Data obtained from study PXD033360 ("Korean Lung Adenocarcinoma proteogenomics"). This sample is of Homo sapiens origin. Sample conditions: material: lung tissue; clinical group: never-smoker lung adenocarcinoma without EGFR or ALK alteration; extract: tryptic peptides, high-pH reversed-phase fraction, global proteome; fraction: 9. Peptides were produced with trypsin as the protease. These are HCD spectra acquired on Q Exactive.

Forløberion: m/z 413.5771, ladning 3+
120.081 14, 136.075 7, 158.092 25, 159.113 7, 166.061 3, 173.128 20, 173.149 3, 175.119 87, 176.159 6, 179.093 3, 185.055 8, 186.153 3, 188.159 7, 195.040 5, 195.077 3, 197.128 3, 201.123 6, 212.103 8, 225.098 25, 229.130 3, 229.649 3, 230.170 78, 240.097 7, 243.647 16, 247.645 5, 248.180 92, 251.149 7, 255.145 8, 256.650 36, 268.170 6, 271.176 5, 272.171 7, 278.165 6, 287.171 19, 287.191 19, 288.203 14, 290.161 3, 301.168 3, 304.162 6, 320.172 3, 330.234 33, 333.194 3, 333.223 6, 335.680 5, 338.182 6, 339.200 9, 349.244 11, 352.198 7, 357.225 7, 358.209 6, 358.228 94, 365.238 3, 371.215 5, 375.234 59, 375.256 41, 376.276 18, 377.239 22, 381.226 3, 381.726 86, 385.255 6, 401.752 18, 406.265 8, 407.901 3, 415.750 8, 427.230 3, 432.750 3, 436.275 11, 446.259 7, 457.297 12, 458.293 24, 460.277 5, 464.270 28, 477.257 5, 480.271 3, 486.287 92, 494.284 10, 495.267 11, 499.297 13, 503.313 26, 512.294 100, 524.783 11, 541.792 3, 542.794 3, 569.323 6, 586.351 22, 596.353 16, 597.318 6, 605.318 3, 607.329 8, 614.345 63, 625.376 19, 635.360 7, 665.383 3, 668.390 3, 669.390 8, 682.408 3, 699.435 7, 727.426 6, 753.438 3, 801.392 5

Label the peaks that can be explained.
y1 +R = 175.119, y2 +I = 288.203, y3 +S = 375.234, y4 +H = 512.294, y4 2+ = 256.650, y5 +I = 625.376, y6 +Q = 753.438, b1 +[TMT6plex]-G = 287.191, b2 +A = 358.228, b3 +Q = 486.287, b4 +Q = 614.345, b5 +I = 727.426, b6 2+ +H = 432.750, y1-NH3 = 158.092, y2-NH3 = 271.176, y3-H2O = 357.225, y3-NH3 = 358.209, y4-H2O = 494.284, y4-NH3 = 495.267, y4-H2O 2+ = 247.645, b4-NH3 = 597.318, a2 = 330.234, a3 = 458.293, a4 = 586.351, a5 = 699.435, precursor-NH3 3+ = 407.901, int SI-CO = 173.128, int SI = 201.123, int HS = 225.098, int IH = 251.149, int IHS-H2O = 320.172, int IHS = 338.182, tag ion = 230.170

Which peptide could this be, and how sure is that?
1. [TMT6plex]-GAQQIHSIR	99%

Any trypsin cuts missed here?
Missed cleavages: none.